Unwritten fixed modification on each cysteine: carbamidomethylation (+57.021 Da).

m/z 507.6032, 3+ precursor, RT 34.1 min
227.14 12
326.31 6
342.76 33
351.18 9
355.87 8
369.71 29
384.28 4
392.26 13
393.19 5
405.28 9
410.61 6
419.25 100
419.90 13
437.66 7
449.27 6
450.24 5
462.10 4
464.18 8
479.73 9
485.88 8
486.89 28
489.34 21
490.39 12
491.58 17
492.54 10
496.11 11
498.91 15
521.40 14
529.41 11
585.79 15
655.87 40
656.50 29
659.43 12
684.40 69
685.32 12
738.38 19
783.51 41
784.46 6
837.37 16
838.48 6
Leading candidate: FHVQPEVYGIFGK
Posterior probability: 0.99
Modifications: none | Calculated monoisotopic mass: 1519.7823 Da | Bond coverage: 7 of 12 | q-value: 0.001 | From protein: Transketolase (Tb08.11J15.550, Q57YL8) | Measured neutral mass: 1519.788 Da | Residues the ladder does not order: F1-V3, Q4-E6, G12-K13
Identified fragments: {"y6^2+": 342.76, "y3": 351.18, "b6^2+": 369.71, "b3": 384.28, "y7^2+": 392.26, "b7^2+": 419.25, "y4": 464.18, "y5": 521.40, "b9^2+": 529.41, "b10^2+": 585.79, "b11^2+": 659.43, "y6": 684.40, "y6 13C": 685.32, "b6": 738.38, "y7": 783.51, "y7 13C": 784.46, "b7": 837.37, "b7 13C": 838.48}

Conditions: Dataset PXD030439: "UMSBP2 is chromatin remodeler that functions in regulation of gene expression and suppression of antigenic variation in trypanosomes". Derived from Trypanosoma brucei. The protease here was trypsin. Instrument: LTQ Orbitrap (fragmentation by CID). Fragment tolerance: 0.5 m/z.